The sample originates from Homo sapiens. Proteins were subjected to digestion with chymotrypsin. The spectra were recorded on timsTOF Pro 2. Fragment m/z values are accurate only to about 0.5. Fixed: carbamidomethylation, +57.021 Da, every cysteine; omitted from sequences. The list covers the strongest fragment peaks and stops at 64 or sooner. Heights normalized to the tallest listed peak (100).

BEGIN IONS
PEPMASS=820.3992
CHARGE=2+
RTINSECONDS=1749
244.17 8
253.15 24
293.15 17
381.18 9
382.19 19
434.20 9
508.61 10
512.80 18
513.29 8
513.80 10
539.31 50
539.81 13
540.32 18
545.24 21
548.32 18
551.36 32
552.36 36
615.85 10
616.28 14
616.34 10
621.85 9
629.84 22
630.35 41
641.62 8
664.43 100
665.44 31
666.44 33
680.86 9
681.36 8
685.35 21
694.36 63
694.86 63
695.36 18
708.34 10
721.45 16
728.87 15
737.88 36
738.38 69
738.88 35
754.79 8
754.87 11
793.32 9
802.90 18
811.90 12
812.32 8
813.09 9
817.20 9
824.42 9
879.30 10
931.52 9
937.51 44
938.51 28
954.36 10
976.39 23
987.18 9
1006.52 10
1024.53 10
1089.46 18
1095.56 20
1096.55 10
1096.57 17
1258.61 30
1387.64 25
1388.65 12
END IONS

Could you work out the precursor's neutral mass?
1638.784 Da, which is the difference m/z − 1.00728 multiplied by 2.

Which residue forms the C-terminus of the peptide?
Phenylalanine, symbol F.

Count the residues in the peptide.
Peptide length = 15 residues.

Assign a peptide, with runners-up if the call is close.
RSPPLIGSESAYESF (prob. 99%)

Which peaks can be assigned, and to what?
664.43 is b6 | 694.36 is b13++ | 937.51 is b9 | 737.88 is b14++ | 551.36 is b5 | 665.44 is b6 iso1 | 1258.61 is b12 | 938.51 is b9 iso1 | 1387.64 is b13 | 253.15 is y2 | 976.39 is y9 | 629.84 is b12++ | 545.24 is y4 | 1095.56 is b11 | 382.19 is y3 | 548.32 is b11++ | 1089.46 is y10 | 512.80 is b10++ | 721.45 is b7 | 616.28 is y5 | 1388.65 is b13 iso1 | 1006.52 is b10-H2O | 1024.53 is b10 | 1096.55 is b11 iso1 | 244.17 is b2

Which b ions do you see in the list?
b2, b5, b6, b7, b9, b10, b11, b12, b13 and b14.